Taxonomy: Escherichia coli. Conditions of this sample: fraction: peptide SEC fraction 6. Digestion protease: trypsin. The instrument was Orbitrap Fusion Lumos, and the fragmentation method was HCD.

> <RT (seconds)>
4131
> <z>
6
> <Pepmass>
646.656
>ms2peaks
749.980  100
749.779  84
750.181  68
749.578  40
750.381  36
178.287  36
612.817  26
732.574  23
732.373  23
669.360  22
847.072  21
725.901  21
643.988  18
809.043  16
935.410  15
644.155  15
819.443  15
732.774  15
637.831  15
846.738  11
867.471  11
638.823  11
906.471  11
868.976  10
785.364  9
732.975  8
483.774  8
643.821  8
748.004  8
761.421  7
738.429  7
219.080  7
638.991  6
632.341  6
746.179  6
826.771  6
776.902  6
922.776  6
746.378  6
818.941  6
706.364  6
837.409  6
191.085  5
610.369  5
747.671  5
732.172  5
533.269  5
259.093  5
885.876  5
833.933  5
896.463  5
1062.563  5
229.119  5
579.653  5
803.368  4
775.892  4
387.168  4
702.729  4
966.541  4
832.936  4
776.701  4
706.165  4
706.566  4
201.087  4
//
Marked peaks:
191.085	a2
219.080	b2
483.774	y9^2
610.369	y6
612.817	y11^2
643.821	parent-NH3^6
643.988	parent-NH3^6 M+1
644.155	parent-NH3^6 M+2
669.360	y12^2
725.901	y13^2
738.429	y7
747.671	b19^3
748.004	b19^3 M+1
761.421	y14^2
785.364	b20^3
809.043	b21^3
846.738	b22^3
847.072	b22^3 M+1
867.471	y8
885.876	b15^2
922.776	b24^3
935.410	b16^2
966.541	y9
Peptide candidates:
#1 MSMGHEVVGHWFNEEVKENLALLDE[Methyl]VEQAAHALK (0.30)
#2 MSMGHEVVGHWFNEEVKENLALLD[Methyl]EVEQAAHALK (0.10)
Measured neutral mass: 3873.892 Da